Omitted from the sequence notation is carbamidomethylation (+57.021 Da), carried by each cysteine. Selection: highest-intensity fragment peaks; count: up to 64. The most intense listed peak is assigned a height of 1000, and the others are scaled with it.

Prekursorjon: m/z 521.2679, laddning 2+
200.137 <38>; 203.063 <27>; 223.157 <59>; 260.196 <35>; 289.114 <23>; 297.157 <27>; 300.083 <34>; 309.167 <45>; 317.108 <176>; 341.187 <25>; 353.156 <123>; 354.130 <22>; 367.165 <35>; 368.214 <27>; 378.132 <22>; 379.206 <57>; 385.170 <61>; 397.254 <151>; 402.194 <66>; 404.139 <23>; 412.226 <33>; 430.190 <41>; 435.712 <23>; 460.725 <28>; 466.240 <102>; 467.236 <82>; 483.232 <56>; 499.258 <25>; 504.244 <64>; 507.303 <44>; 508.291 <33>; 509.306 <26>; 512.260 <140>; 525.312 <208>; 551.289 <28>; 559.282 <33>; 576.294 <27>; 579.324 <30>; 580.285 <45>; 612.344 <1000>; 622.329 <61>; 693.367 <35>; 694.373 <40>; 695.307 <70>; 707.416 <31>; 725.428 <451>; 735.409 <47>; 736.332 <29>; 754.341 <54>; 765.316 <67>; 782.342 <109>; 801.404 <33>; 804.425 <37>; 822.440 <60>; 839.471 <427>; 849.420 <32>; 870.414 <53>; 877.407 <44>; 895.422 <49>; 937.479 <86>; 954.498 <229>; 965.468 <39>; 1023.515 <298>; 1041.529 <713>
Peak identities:
260.196  y2 +IK
397.254  y3 +H
525.312  y4 +Q
612.344  y5 +S
725.428  y6 +L
839.471  y7 +N
954.498  y8 +D
203.063  b2 +SD
317.108  b3 +N
430.190  b4 +L
782.342  b7 +SQH
895.422  b8 +I
507.303  y4-H2O
508.291  y4-NH3
707.416  y6-H2O
822.440  y7-NH3
300.083  b3-NH3
765.316  b7-NH3
877.407  b8-H2O
289.114  a3
402.194  a4
754.341  a7
512.260  precursor-H2O²⁺
1041.529  precursor
353.156  int SQH
379.206  int QHI
466.240  int LSQH
Suggested sequence: SDNLSQHIK, possible; else SDNLSQHLK, possible
Mass alone cannot separate the I and L versions.

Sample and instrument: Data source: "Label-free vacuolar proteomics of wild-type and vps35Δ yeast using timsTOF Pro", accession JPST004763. Sampled organism(s): Saccharomyces cerevisiae. Sample details: strain: BY4741; material: isolated vacuoles; genotype: vps35 deletion; time: stationary phase. The digestion used trypsin. The instrument used was timsTOF Pro.